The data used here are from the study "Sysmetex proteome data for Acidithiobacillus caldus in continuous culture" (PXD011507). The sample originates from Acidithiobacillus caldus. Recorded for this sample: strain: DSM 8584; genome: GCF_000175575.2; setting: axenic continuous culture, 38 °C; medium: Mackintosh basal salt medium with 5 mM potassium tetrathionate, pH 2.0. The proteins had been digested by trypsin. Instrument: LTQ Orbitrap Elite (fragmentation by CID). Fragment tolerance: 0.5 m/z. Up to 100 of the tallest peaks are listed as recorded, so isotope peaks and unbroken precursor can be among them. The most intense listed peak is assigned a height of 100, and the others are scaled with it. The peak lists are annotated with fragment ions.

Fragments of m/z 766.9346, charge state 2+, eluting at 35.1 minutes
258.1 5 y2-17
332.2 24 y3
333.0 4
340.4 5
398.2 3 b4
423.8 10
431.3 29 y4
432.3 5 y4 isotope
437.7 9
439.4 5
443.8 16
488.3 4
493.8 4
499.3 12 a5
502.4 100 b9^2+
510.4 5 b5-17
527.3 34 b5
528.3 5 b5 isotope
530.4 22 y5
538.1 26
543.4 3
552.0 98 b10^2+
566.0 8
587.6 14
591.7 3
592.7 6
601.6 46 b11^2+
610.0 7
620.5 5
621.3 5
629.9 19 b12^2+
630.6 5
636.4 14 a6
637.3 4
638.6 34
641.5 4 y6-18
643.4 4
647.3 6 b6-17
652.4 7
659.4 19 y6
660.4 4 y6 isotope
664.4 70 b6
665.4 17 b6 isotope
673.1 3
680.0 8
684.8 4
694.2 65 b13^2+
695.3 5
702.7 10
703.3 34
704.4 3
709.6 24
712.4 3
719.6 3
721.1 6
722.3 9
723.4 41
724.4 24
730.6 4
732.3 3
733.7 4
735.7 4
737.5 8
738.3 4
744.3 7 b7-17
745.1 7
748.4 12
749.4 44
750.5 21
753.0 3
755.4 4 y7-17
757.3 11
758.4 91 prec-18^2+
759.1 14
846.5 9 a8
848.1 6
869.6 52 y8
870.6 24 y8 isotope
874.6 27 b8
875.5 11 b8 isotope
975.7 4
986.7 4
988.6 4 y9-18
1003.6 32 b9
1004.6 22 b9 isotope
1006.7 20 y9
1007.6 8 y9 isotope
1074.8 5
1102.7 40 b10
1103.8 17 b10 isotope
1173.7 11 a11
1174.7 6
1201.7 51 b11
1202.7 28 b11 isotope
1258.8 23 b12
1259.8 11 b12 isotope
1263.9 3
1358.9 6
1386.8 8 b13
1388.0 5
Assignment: RLGAEHPIEVVGQK
How sure: confident, 99%
PTMs: none; Theoretical neutral mass: 1531.8471 Da; Intensity explained: 67%; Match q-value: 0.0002; Source protein: Ketol-acid reductoisomerase (NADP(+)) (ilvC, A0A1E7YUT8); Position in protein: 306-319; Observed mass: 1531.855 Da